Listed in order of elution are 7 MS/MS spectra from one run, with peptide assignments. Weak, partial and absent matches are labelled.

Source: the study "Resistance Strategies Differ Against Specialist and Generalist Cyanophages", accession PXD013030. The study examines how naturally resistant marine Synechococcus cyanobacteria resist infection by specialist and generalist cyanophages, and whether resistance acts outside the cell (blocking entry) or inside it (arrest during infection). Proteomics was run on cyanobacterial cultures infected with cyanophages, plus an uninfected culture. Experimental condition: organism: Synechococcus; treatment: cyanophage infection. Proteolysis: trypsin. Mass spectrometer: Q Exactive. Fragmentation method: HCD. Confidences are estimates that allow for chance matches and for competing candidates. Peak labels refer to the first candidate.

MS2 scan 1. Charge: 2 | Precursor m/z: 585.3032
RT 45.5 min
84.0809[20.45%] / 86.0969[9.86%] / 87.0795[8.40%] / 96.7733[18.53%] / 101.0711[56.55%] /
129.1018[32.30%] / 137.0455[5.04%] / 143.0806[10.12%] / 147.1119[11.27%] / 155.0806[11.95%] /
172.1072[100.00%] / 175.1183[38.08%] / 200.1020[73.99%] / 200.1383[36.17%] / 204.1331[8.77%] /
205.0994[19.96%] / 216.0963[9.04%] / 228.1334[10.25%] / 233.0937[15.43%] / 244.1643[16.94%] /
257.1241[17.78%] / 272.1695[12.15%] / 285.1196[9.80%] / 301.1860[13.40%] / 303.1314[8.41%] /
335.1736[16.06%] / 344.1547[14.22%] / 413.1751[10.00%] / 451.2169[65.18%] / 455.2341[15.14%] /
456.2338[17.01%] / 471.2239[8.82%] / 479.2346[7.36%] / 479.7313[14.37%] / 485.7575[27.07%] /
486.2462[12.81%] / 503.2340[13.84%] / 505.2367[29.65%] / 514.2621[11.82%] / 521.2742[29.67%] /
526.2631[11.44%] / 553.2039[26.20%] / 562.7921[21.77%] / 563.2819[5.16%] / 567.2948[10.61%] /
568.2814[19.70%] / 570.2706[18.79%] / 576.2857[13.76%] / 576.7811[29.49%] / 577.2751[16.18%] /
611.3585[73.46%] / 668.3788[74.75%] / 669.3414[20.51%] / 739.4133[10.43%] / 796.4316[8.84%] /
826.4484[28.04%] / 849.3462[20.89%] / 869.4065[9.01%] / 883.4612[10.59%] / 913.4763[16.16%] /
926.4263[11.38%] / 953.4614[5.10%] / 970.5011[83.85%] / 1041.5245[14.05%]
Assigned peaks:
147.1119,y1
244.1643,y2
611.3585,y5
739.4133,y6
826.4484,y7
913.4763,y8
970.5011,y9
485.7575,y9^2
514.2621,y10^2
143.0806,b2
200.1020,b3
257.1241,b4
344.1547,b5
129.1018,y1-H2O
413.1751,b6-H2O
172.1072,a3
84.0809,imm(K-NH3)
101.0711,imm(Q)
Ranked matches:
1. AAGGSSQPNRPK (75%)

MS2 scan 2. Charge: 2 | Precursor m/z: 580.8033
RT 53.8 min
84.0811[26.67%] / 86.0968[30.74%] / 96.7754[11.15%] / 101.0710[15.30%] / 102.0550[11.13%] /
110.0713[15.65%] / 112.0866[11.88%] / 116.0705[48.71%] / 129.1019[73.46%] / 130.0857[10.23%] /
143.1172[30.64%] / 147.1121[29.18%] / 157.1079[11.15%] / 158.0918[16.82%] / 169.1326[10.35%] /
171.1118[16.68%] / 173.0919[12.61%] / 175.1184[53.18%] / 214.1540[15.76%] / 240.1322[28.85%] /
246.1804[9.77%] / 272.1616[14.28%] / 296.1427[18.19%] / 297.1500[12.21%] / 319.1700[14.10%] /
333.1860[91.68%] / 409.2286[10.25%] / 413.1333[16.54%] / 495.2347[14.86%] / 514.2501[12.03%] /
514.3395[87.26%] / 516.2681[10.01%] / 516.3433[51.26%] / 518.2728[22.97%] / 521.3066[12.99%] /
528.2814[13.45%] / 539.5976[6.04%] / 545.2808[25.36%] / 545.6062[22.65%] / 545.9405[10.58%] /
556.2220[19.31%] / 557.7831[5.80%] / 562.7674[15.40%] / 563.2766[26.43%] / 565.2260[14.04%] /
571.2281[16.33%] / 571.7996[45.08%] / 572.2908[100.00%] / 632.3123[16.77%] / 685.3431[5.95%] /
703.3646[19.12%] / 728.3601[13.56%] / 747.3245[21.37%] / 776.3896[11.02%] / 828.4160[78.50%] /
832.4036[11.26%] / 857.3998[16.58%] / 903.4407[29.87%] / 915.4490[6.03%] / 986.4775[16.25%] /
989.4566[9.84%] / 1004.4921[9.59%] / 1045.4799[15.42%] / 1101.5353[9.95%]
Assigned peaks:
175.1184,y1
333.1860,y3
776.3896,y8
1004.4921,y10
828.4160,b8
915.4490,b9
986.4775,b10
157.1079,y1-H2O
158.0918,y1-NH3
571.7996,precursor-H2O^2
572.2908,precursor-NH3^2
102.0550,imm(E)
112.0866,imm(R-NH3)
Ranked matches:
1. RVEVAASDSAR (98%)
Mass error: -2.2 ppm
Backbone bonds with an ion: 5 of 10
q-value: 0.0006

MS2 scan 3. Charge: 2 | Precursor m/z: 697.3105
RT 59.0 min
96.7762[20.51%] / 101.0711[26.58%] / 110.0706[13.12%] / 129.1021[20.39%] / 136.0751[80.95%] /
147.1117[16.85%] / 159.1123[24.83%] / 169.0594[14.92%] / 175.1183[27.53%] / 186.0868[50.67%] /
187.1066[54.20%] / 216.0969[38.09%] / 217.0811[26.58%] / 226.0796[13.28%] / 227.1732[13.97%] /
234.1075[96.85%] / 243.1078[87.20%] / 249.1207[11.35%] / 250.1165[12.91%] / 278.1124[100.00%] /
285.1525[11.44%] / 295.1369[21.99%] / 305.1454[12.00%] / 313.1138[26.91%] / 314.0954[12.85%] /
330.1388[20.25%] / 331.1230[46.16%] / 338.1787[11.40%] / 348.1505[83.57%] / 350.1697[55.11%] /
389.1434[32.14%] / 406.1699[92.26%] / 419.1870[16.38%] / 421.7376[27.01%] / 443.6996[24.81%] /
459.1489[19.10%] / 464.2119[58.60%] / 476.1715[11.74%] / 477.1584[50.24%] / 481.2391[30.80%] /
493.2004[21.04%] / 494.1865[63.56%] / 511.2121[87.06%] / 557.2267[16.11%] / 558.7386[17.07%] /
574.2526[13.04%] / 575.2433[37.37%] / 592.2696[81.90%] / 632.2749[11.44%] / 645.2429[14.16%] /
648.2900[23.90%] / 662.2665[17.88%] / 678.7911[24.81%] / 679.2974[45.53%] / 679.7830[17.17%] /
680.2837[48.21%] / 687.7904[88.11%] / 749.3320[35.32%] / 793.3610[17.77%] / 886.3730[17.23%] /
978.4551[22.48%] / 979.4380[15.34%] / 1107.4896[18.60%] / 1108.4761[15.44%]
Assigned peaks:
175.1183,y1
648.2900,y6
749.3320,y7
443.6996,y8^2
558.7386,y10^2
632.2749,y11^2
249.1207,a2
350.1697,a3
687.7904,precursor-H2O^2
101.0711,imm(Q)
110.0706,imm(H)
Ranked matches:
1. EFTEHTAC(+57.02)GGQR at M+1 (75%)

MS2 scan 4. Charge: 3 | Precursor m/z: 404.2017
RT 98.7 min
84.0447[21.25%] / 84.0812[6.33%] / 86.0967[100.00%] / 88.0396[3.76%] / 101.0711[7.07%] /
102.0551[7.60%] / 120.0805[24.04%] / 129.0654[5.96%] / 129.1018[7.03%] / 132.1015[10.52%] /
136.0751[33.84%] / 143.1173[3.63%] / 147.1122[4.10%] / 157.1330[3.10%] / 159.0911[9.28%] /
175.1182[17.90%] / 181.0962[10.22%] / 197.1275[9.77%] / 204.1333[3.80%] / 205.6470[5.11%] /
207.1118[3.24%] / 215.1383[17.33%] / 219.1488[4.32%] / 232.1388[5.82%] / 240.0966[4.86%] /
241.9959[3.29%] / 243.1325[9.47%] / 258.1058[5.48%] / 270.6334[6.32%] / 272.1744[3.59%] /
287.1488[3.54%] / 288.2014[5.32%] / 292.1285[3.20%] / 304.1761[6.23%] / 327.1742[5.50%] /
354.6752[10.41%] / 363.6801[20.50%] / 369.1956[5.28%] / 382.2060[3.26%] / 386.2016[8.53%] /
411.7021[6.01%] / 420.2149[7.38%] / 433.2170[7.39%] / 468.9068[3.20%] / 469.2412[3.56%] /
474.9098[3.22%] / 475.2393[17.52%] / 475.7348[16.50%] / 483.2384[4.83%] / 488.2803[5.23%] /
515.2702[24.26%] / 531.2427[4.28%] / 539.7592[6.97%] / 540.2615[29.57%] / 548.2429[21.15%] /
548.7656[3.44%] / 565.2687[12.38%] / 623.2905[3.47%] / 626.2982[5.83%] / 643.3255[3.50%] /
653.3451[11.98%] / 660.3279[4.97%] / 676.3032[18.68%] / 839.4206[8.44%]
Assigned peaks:
175.1182,y1
540.2615,y4
270.6334,y4^2
653.3451,y5
327.1742,y5^2
839.4206,y6
420.2149,y6^2
411.7021,y6-NH3^2
120.0805,b2-H2O^2
101.0711,a1
84.0447,imm(Q-NH3)
84.0812,imm(K-NH3)
86.0967,imm(L/I)
88.0396,imm(D)
159.0911,imm(W)
Ranked matches:
1. QKDWLLDVR with a potassium ion in place of a proton (+37.956 Da) (unlocalised) (70%)

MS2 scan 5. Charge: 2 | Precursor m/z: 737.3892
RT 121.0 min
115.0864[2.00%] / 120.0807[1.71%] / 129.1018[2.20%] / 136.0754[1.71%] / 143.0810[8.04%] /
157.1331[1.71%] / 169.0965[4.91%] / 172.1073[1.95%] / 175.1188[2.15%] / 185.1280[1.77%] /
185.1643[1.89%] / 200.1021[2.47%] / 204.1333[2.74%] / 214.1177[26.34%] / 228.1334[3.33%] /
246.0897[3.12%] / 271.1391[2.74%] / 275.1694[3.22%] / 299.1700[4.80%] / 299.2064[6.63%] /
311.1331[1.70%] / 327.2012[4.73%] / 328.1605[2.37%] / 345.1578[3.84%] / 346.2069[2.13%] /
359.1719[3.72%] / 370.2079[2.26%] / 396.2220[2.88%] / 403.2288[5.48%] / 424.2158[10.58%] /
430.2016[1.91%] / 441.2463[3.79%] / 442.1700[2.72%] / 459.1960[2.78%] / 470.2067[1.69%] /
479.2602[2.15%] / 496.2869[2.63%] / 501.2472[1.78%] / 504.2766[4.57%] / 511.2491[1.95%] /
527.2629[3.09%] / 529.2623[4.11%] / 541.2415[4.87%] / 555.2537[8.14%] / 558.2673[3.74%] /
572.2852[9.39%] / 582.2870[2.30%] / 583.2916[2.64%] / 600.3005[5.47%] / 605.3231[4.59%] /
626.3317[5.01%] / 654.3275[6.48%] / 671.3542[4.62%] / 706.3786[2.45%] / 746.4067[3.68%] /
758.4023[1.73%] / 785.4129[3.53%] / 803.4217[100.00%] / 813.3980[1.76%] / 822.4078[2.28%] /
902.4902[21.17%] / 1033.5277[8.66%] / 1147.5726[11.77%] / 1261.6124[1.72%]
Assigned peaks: no ion series assigned
Ranked matches: not identified

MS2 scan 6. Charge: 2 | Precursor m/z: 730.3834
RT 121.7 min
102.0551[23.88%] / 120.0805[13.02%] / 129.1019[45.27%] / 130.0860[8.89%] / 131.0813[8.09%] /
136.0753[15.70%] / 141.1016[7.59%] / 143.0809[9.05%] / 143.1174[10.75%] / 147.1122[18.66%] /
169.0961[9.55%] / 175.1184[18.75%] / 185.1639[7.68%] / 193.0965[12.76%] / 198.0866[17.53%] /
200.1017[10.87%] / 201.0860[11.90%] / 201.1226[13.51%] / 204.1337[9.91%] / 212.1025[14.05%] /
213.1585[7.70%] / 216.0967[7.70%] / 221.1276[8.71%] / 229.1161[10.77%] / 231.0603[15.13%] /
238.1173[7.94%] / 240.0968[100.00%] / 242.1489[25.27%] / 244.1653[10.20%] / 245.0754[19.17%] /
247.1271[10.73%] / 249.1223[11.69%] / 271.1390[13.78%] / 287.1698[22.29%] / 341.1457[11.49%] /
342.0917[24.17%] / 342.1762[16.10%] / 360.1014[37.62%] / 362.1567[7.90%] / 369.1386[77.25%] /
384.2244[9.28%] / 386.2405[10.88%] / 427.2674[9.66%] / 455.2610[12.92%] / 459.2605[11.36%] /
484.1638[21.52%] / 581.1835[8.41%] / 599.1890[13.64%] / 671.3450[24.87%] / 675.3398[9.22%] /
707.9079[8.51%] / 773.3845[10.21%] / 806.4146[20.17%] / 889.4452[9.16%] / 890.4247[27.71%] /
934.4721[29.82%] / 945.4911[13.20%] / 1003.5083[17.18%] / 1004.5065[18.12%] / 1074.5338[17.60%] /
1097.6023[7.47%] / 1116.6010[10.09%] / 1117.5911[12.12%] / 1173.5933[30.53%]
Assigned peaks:
147.1122,y1
945.4911,y9
1074.5338,y10
1173.5933,y11
287.1698,b2
386.2405,b3
129.1019,y1-H2O
130.0860,y1-NH3
671.3450,y12-NH3^2
102.0551,imm(E)
Ranked matches:
1. TK(+57.02)VEGIDDADVLK (30%)
2. (+57.02)-TKVEGIDDADVLK (5%)
The doubt is over which residue is modified.

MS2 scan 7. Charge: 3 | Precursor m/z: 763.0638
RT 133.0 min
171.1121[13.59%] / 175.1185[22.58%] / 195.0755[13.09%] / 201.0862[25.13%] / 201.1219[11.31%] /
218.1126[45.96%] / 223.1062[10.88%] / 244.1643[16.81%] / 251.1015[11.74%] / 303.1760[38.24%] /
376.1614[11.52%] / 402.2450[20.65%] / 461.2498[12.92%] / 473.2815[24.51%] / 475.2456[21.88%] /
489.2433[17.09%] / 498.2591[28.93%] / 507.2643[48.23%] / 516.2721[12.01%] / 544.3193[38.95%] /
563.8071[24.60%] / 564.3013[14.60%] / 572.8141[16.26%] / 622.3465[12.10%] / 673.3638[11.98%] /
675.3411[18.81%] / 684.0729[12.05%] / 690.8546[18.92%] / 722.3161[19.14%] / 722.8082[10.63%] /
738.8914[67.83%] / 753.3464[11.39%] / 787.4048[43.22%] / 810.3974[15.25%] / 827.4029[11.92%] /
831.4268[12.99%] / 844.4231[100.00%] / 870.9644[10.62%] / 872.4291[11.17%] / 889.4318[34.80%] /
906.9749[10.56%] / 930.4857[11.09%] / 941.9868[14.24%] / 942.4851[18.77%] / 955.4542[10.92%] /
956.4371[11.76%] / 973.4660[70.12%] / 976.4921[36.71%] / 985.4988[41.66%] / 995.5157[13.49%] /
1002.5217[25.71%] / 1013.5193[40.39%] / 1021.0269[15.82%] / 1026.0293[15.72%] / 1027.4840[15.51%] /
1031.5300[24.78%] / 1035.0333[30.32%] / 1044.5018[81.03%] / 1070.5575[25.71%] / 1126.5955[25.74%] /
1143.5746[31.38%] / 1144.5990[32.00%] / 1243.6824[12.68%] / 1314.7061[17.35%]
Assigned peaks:
175.1185,y1
303.1760,y3
402.2450,y4
473.2815,y5
544.3193,y6
673.3638,y7
787.4048,y8
844.4231,y9
973.4660,y10
1044.5018,y11
1143.5746,y12
201.1219,b2
930.4857,b8
1031.5300,b9
516.2721,b9^2
572.8141,b10^2
1243.6824,b11
622.3465,b11^2
1314.7061,b12
872.4291,b16^2
827.4029,y9-NH3
955.4542,y10-H2O
956.4371,y10-NH3
1027.4840,y11-NH3
1035.0333,y20-H2O^2
1013.5193,b9-H2O
507.2643,b9-H2O^2
1126.5955,b10-H2O
563.8071,b10-H2O^2
564.3013,b10-NH3^2
171.1121,int VA
201.0862,int AE
Ranked matches:
1. VTINK(+57.02)DTTTIVAEGNEAAVGAR (55%)
2. VTINKD(+57.02)TTTIVAEGNEAAVGAR (10%)
The doubt is over which residue is modified.